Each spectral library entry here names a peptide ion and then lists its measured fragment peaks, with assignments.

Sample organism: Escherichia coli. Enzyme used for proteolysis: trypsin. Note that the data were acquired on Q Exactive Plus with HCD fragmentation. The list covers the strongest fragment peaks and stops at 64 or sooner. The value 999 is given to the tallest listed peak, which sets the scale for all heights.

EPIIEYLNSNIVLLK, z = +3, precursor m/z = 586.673
121.074	124
129.102	977 [y1-18]
130.086	174 [y1-17]
132.174	121
136.075	880 [imm Y]
147.112	645 [y1]
173.093	139
181.097	240
184.071	129
197.128	136
199.180	500 [internal II-28]
209.092	324 [b2-18]
213.159	200 [internal IV]
215.140	134 [internal IE-28]
227.176	145 [internal II]
228.134	564 [internal LN]
243.133	638 [internal IE]
260.197	629 [y2]
265.116	161
288.944	199
294.182	236
299.097	174
324.230	162 [internal PII]
356.215	204 [internal IIE]
365.718	124
373.281	534 [y3]
407.266	795
435.260	640 [b4-18]
441.772	141 [y8-18(2+)]
472.349	761 [y4]
494.228	148
564.304	515 [b5-18]
576.427	134
582.310	194 [b5]
699.476	256 [y6]
745.377	999 [b6]
757.477	144
786.507	918 [y7]
798.579	154
817.237	141
882.541	134 [y8-18]
883.531	607 [y8-17]
900.555	706 [y8]
942.548	544
996.597	180
1072.595	263
1081.669	144
1297.935	140
1754.484	160
Certainty: 0.99

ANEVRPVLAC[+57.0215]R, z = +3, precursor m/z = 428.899
60.045	101
70.066	996 [imm P]
72.082	474 [imm V]
73.047	218
74.061	45
84.045	145 [imm E-18]
84.081	282
86.097	799 [imm L/I]
87.056	43 [imm N]
89.072	114
96.820	86
98.984	35
101.071	47
102.055	99 [imm E]
104.053	51
110.072	932
112.087	37 [imm R-17]
120.081	148
129.103	329
130.087	56
136.076	124
141.066	121
141.103	84
143.118	39
147.113	188
149.045	178
155.082	97
158.093	37 [a2]
167.056	51
169.061	142 [b2-17]
169.097	56
169.134	169
173.129	43
175.119	289 [y1]
183.076	98
183.113	93
186.088	161 [b2]
197.129	50
200.103	241
201.123	228
202.083	280
218.151	39
240.135	36
273.135	170
298.140	43
301.128	237
314.195	53
314.695	283
340.141	197
341.018	679
358.151	309
359.028	639
379.711	999
397.200	36
401.190	176
406.186	49 [y3]
407.223	56
422.547	42
436.250	137 [y7(2+)]
485.784	137 [y8(2+)]
550.303	55 [y9(2+)]
557.329	100
607.332	42 [y10(2+)]
661.365	36
Certainty: 0.99

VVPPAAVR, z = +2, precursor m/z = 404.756
70.066	370 [imm P]
72.082	540 [imm V]
74.061	22
84.045	16
84.081	84
86.097	213
96.817	11
96.822	35
101.071	13
110.071	81
115.087	111 [internal AA-28]
120.081	20
126.055	18
129.102	93
130.086	34
136.076	36
143.082	57 [internal AA]
143.118	15
147.113	67
157.134	14
158.092	14 [y1-17]
169.134	14
171.149	318 [a2]
171.164	11
175.120	68 [y1]
199.144	116 [b2]
201.124	12
204.135	17
223.154	11
226.156	10
237.134	12
244.166	44
251.151	15
257.161	269 [y5(2+)]
305.687	999 [y6(2+)]
355.205	11
377.179	79
395.696	13
416.260	19 [y4]
476.246	60
513.315	174 [y5]
514.310	11
546.310	11
610.369	68 [y6]
Certainty: 0.95

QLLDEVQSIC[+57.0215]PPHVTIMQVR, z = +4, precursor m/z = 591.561
173.128	130 [internal SI-28]
175.119	145 [y1]
183.114	54 [internal SI-18]
196.146	69
197.129	124
198.089	80
199.181	97
201.124	91 [internal SI]
214.155	111 [a2]
217.082	31 [internal DE-28]
224.141	70 [b2-18]
228.135	56 [internal VQ]
229.119	99 [internal LD]
230.096	42
235.122	97
242.150	112 [b2]
245.077	180 [internal DE]
263.104	62
311.173	48
338.210	71 [b3-17]
344.146	90 [internal DEV]
349.693	53
355.236	52 [b3]
358.161	125 [internal LDE]
361.156	63 [internal SIC[+57.0215]]
373.140	66
402.248	54 [y3]
407.234	72
452.251	155 [b4-18]
453.239	112 [b4-17]
470.262	89 [b4]
486.222	98
492.283	186 [y8(2+)]
533.291	101 [y4]
540.802	170 [y9(2+)]
549.959	82
571.316	58
581.292	260 [b5-18]
582.287	97 [b5-17]
585.297	59
589.329	999 [y10(2+)]
599.303	422 [b5]
646.378	59 [y5]
660.344	59 [y11-18(2+)]
660.836	134 [y11-17(2+)]
669.344	478 [y11(2+)]
680.358	93 [b6-18]
698.372	122 [b6]
725.895	57 [y12(2+)]
732.380	56
747.425	337 [y6]
769.403	380 [y13(2+)]
815.428	48
815.915	105
824.442	71
824.920	232 [y14-17(2+)]
833.430	98 [y14(2+)]
846.487	181 [y7]
847.503	56
956.396	90
983.546	92 [y8]
1080.597	237 [y9]
1177.647	396 [y10]
1337.696	57 [y11]
Certainty: 0.99

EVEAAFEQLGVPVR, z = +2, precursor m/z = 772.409
116.066	28
120.081	98 [imm F]
129.102	57
143.081	27 [internal AA]
175.119	160 [y1]
183.113	178
187.144	39
201.087	167 [internal EA]
201.123	308 [a2]
211.108	165 [b2-18]
213.087	37
215.139	29
229.118	174 [b2]
244.165	46
258.110	30 [internal EQ]
272.124	66 [internal EAA]
277.119	40 [internal FE]
300.155	82
312.156	53
328.152	27
340.150	196 [b3-18]
354.215	41 [y3-17]
358.161	117 [b3]
371.196	49
371.240	999 [y3]
383.194	25
401.167	48
405.179	27 [internal FEQ]
411.187	233 [b4-18]
429.198	69 [b4]
455.215	29
470.307	128 [y4]
472.244	28 [a5]
482.223	145 [b5-18]
500.234	101 [b5]
527.331	438 [y5]
530.226	28
548.238	27
576.293	34
629.293	38 [b6-18]
640.414	175 [y6]
647.307	40 [b6]
664.870	31
739.359	35
751.451	26 [y7-17]
758.344	27
763.392	39
768.474	223 [y7]
886.423	46
887.426	51
897.515	312 [y8]
918.464	41
999.488	35
1000.507	35
1002.519	35
1015.549	29
1017.508	32
1044.583	585 [y9]
1074.514	36 [b10]
1101.617	26
1115.621	357 [y10]
1186.656	195 [y11]
1315.699	147 [y12]
1328.735	27
Certainty: 0.99

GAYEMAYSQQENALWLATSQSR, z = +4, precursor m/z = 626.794
175.119	102 [y1]
185.128	41 [internal AL]
187.087	106
207.113	37
216.098	76 [internal SQ]
233.165	38
239.114	47
244.093	39 [internal EN]
247.109	43
258.109	48 [internal QE]
262.151	71 [y2]
263.103	58
265.118	73 [internal YE-28]
272.176	96 [internal LW-28]
292.129	131 [b3]
293.112	191 [internal YE]
299.172	50 [internal NAL]
300.170	94 [internal LW]
307.188	24
307.689	37
315.130	50 [internal ENA]
355.125	42
372.704	42 [y7-18(2+)]
390.210	93 [y3]
393.178	43 [a4]
401.288	57
421.171	90 [b4]
424.155	64 [internal YEM]
426.163	60
442.179	42
443.188	41 [internal QENA]
477.242	329 [y4]
485.252	40 [internal NALW]
495.198	53
543.307	39
547.254	47
552.212	68 [b5]
578.290	743 [y5]
596.280	40
605.238	50 [b6-18]
613.370	152
623.247	149 [b6]
631.318	164 [y6-18]
638.291	62
649.326	999 [y6]
658.270	105
714.414	80
743.375	44 [y13-18(2+)]
744.403	142 [y7-18]
754.344	39
762.411	442 [y7]
786.317	92 [b7]
821.350	44
877.487	86
878.481	106
892.380	51
900.384	62
901.387	71
930.478	95 [y8-18]
948.487	345 [y8]
1000.459	55
1023.420	39
1061.573	46 [y9]
1443.570	49
Certainty: 0.99